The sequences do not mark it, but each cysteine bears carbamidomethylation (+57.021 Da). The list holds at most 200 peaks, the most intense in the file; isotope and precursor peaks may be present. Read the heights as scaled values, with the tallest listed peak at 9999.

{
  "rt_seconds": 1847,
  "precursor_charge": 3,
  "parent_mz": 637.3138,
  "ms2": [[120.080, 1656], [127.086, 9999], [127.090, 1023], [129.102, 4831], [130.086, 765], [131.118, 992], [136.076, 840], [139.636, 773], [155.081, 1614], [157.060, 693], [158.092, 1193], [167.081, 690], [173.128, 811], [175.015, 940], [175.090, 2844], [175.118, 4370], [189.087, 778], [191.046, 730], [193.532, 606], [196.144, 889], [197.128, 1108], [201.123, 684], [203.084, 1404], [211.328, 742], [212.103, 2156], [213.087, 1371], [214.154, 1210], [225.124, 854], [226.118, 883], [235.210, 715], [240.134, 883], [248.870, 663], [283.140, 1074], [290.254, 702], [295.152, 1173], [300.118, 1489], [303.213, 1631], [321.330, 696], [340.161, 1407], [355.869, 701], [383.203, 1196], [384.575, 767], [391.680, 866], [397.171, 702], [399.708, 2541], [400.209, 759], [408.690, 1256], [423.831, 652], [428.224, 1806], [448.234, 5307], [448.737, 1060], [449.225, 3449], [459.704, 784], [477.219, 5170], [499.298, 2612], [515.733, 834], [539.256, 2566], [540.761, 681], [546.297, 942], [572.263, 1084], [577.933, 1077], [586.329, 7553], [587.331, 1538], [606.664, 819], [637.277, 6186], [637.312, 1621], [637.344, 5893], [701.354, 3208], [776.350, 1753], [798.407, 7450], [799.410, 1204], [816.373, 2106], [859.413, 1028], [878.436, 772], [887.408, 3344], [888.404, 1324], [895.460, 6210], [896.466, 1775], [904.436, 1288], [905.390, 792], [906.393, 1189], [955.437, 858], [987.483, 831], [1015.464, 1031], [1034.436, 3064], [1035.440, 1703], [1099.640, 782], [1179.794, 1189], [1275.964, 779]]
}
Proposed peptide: [Delta:H(2)C(2)]-GAGAGHPGAGGAQPPDSPAGVR
Reliability: fairly high
Mods: an acetaldehyde adduct on the N-terminus | Theoretical neutral mass: 1908.9191 Da | Bonds covered: 13 of 21 | Protein match: Beta-1-syntrophin (SNTB1, Q13884) | Protein positions: 71-92 | Protein's organism: Homo sapiens | Stretches of unproven order: G1-A2, P7-G11, P18-V21
Annotation: 127.09 a2+, 155.08 b2+, 158.09 y1-NH3+, 175.12 y1+, 212.10 b3+, 213.09 int. PD, 226.12 int. QP, 283.14 b4+, 300.12 int. PDS, 340.16 b5+, 397.17 int. PPDS, 399.71 y8++, 400.21 y8++ isotope, 408.69 b11++, 448.23 y9++, 448.74 y9++ isotope, 449.23 a6+, 477.22 b6+, 499.30 y5+, 586.33 y6+, 587.33 y6+ isotope, 637.31 precursor+++, 701.35 y7+, 798.41 y8+, 799.41 y8+ isotope, 816.37 b11+, 859.41 a12+, 887.41 b12+, 888.40 b12+ isotope, 895.46 y9+, 896.47 y9+ isotope, 1015.46 b13+

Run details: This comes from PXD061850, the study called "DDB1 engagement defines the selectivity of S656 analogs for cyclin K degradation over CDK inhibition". The sample derives from Homo sapiens. The protein sample was treated with trypsin for digestion. MS instrument: Q Exactive HF | fragmentation: HCD.